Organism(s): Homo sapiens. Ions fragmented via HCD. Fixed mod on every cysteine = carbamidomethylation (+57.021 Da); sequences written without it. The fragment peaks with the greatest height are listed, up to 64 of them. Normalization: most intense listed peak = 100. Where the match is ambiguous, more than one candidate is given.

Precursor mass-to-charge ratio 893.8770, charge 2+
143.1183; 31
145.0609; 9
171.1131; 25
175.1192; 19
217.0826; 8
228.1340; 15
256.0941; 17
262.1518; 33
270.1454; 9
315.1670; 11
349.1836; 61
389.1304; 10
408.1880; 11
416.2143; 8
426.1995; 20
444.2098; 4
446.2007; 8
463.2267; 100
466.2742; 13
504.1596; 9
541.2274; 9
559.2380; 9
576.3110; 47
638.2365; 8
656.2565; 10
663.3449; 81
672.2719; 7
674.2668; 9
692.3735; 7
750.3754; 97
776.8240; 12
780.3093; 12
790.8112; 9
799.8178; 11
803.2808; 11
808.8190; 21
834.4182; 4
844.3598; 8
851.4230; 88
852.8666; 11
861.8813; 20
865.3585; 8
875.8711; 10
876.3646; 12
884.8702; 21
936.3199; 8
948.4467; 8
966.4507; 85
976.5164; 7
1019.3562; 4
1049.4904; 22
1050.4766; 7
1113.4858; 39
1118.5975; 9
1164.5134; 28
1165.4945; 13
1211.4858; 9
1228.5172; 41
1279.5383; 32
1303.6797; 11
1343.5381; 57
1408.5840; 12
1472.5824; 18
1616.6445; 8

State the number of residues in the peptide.
17 amino acid residues.

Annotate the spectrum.
y4 (463.23); y7 (750.38); y8 (851.42); y9 (966.45); y6 (663.34); y3 (349.18); y12 (1343.54); y5 (576.31); y11 (1228.52); y10 (1113.49); y2 (262.15); y12-CH4SO (1279.54); a2 (143.12); y11-CH4SO (1164.51); b2 (171.11); y10-CH4SO (1049.49); precursor-H2O++ (884.87); y15++ (808.82); precursor-CH4SO++ (861.88); b5-H2O (426.20); y1 (175.12); y13 (1472.58); b3 (228.13); y15-CH4SO++ (776.82); y13-CH4SO (1408.58); y14++ (780.31); y15-H2O++ (799.82); b4 (315.17); b7-H2O (656.26); GSED internal (389.13); b6-H2O (541.23); b6 (559.24); y11-NH3 (1211.49); b7 (674.27); GS internal (145.06); b9 (936.32); y15 (1616.64); y4-NH3 (446.20); y9-H2O (948.45); a5 (416.21); y16++ (865.36); SE internal (217.08); y12++ (672.27); b5 (444.21); b10-H2O (1019.36)

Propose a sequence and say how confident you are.
* GLGSEDDM[Oxidation]DTSSLNSSR	99%

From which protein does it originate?
E3 ubiquitin-protein ligase RNF34 (RNF34, Q969K3), residues 152 to 168.

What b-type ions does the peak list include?
b2, b3, b4, b5, b6, b7 and b9.

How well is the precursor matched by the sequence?
Theoretical m/z = 893.8734, thus error = +4.0 ppm.